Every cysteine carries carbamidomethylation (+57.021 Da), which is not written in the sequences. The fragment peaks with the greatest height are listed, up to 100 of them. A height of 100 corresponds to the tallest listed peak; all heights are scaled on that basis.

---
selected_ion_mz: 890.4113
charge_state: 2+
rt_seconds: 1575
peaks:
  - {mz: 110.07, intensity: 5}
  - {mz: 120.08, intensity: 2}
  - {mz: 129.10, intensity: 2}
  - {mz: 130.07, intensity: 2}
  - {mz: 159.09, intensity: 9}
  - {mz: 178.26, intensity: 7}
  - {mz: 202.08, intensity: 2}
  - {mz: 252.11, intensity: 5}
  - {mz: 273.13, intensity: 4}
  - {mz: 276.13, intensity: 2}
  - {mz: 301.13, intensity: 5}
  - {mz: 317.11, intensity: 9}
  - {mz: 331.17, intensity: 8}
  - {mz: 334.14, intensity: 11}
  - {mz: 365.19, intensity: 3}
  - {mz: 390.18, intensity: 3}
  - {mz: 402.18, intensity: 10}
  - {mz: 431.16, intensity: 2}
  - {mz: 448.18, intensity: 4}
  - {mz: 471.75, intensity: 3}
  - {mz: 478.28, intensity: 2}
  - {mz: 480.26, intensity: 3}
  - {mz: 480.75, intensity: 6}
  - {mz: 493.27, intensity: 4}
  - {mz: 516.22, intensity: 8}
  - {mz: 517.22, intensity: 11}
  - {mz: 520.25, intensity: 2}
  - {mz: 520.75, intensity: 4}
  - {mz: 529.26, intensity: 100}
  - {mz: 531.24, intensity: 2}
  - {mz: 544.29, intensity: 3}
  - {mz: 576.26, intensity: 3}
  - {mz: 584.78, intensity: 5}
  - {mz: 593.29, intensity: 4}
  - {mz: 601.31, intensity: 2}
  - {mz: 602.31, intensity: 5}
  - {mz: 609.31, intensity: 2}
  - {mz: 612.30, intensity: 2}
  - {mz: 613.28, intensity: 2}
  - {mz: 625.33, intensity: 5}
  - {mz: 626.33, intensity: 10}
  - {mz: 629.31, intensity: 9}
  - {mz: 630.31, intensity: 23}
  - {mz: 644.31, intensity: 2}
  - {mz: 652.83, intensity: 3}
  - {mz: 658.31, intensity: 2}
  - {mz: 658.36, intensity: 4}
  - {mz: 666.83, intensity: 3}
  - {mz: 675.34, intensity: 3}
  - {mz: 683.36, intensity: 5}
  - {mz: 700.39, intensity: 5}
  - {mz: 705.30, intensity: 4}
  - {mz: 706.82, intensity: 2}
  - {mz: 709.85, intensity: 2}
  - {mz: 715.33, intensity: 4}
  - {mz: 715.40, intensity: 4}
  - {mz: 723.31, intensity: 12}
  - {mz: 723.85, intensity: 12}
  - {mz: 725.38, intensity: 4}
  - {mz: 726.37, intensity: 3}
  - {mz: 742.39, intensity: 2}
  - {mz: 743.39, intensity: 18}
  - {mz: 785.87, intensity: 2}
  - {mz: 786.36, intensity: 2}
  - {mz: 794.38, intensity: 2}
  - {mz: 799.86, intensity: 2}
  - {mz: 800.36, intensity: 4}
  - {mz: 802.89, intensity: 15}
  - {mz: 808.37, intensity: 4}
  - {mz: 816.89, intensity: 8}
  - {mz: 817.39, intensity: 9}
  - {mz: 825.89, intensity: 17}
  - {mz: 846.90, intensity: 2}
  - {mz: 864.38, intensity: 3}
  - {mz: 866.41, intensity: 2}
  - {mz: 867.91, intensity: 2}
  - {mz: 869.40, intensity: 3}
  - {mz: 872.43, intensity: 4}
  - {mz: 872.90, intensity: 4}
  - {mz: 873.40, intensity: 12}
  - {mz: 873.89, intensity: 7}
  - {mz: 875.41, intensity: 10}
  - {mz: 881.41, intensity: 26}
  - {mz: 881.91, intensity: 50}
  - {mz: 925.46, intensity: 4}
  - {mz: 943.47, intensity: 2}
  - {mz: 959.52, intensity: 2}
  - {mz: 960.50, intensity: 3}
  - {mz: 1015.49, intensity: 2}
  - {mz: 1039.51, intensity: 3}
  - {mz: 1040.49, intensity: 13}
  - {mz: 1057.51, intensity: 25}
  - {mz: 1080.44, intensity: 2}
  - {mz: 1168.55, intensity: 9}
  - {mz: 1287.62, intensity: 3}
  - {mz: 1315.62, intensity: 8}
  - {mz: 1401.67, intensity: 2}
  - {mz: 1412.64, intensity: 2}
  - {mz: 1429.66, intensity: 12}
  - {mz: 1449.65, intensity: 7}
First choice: SSRGGVRGGQDQFNWE, 99%
Modifications: none
Chemical formula: C74H110N26O26
Calculated monoisotopic mass: 1778.8085 Da
Precursor error: -0.2 ppm
Share of listed intensity explained: 58%
Backbone bonds with an ion: 10 of 15
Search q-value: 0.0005
Protein: Multiple myeloma tumor-associated protein 2 (MMTAG2, Q9BU76)
Residues: 4-19
Protein's organism: Homo sapiens
Termini: one end was not made by the enzyme
Order not fixed by the main ion series: S2-R3, G4-V6, G8-Q10
Peak assignments:
mz,ion
529.26,b11++
881.91,parent-NH3++
881.41,parent-H2O++
1057.51,b11
1040.49,b11-NH3
723.85,b14++
723.31,y5
1429.66,b14-NH3
334.14,y2
817.39,b15++ isotope
1168.55,b12-NH3
159.09,W immonium
816.89,b15++
1315.62,b13-NH3
331.17,b3
1449.65,y13
301.13,internal NW
700.39,b7
584.78,b12-NH3++
683.36,b7-NH3
808.37,b15-NH3++
448.18,y3
273.13,internal NW-CO
593.29,b12++
925.46,b10-NH3
705.30,y5-H2O
715.33,b14-NH3++
520.75,b11-NH3++
666.83,b13++
544.29,b6
390.18,internal QFN
576.26,internal QFNW
1039.51,b11-H2O
471.75,b10++
658.31,b13-NH3++
120.08,F immonium
794.38,y14-H2O++
520.25,b11-H2O++
1080.44,y9
276.13,internal QF
431.16,y3-NH3
846.90,y15++

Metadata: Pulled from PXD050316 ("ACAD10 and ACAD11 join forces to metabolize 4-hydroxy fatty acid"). The sample is from Homo sapiens. The study examines how ACAD10 and ACAD11 metabolize 4-hydroxy fatty acids and how ACAD10 is internally cleaved during maturation. This dataset contains proteomic analysis of HA-tagged ACAD10 pulled down from HepG2 cells, used to map the internal cleavage site of ACAD10 by searching with trypsin or GluC (semi-specific) digestion settings. Sample details: material: cell lysate affinity pull-down; extract: anti-HA pull-down. The digest was prepared with Glu-C. Which instrument and fragmentation? Orbitrap Fusion Lumos and HCD.